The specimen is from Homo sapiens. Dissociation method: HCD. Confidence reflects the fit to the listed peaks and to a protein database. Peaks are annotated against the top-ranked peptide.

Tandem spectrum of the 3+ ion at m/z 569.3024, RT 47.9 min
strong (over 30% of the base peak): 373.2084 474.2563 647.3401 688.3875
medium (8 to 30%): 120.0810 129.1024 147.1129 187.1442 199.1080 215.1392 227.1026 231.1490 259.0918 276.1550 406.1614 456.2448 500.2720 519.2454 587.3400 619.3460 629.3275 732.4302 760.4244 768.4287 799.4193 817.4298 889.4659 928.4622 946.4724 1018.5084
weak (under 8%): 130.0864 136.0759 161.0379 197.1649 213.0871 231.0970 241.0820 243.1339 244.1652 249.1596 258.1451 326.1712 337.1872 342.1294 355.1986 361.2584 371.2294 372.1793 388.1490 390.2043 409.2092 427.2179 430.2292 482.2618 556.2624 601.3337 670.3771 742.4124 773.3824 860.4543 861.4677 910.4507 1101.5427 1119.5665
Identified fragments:
ion	m/z
y1	147.1129
y2	276.1550
y3	373.2084
y4	474.2563
y5	587.3400
y6	688.3875
y7	817.4298
y8	946.4724
b3	371.2294
b4	500.2720
b5	647.3401
b6	760.4244
b7	889.4659
b8	1018.5084
b9	1119.5665
y1-H2O	129.1024
y1-NH3	130.0864
y2-H2O	258.1451
y3-H2O	355.1986
y4-H2O	456.2448
y6-H2O	670.3771
y7-H2O	799.4193
y8-H2O	928.4622
b4-H2O	482.2618
b5-H2O	629.3275
b6-H2O	742.4124
b9-H2O	1101.5427
a5	619.3460
a6	732.4302
a7	861.4677
internal TL-CO	187.1442
internal TP	199.1080
internal ET-H2O	213.0871
internal TL	215.1392
internal PE	227.1026
internal ET	231.0970
internal EE-H2O	241.0820
internal IE	243.1339
internal EE	259.0918
internal IEE	372.1793
internal EEF-H2O	388.1490
internal EFL	390.2043
internal EEF	406.1614
internal IEEF	519.2454
immonium F	120.0810
Rank 1: KIEEFLEETLTPEK
Match probability: 99%
Molecular formula: C77H124N16O27
Theoretical neutral mass: 1704.8822 Da
Precursor mass error: +1.9 ppm
Explained intensity: 88%
Protein's organism: Homo sapiens
Precursor neutral mass: 1704.885 Da
Order not fixed by the main ion series: K1-E3